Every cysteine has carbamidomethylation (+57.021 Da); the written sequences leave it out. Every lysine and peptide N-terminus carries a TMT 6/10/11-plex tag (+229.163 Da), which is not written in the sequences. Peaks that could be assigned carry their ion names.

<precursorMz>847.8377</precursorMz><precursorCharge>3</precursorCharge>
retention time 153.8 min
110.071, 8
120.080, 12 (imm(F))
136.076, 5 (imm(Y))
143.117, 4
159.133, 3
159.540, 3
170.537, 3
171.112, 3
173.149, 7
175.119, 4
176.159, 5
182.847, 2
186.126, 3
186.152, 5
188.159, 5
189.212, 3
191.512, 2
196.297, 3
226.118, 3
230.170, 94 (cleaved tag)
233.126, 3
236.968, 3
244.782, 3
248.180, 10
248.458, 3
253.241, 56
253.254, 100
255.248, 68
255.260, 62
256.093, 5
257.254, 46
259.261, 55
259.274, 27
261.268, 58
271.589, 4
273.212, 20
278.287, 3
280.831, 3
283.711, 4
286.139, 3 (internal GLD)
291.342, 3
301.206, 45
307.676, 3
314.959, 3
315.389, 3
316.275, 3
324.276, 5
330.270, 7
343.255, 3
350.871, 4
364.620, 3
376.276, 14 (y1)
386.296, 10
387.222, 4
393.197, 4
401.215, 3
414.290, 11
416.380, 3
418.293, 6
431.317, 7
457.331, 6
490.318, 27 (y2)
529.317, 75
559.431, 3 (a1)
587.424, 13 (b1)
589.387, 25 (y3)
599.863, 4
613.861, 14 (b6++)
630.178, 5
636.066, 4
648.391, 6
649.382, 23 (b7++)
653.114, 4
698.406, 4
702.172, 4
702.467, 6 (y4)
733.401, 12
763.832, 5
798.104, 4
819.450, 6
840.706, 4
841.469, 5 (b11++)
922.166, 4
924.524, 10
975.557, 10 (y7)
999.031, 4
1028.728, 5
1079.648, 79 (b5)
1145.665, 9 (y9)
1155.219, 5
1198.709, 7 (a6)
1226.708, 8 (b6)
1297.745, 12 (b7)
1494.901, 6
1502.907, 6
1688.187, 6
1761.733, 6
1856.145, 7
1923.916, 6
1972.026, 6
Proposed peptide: KIYTDFAVGLDSAIVNK (very strong)
Precursor error: +3.5 ppm
From protein: Transmembrane protein 143 (MGAL_10B009482, A0A8B6FQ82)
Residues: 141-157
Protein's organism: Mytilus galloprovincialis
Precursor neutral mass: 2540.491 Da
Order taken from the database: I2-D5, G9-L10, S12-A13

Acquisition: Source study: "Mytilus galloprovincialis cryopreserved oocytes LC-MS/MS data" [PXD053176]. Species of origin: Mytilus galloprovincialis. Sample conditions: material: oocytes; multiplexed conditions: seawater control, DMSO 1.5 M, ethylene glycol 1.5 M, each cryoprotectant with flash freezing or monitored slow freezing; fraction: 7. The peptides result from digestion with trypsin. Acquired on LTQ Orbitrap Elite.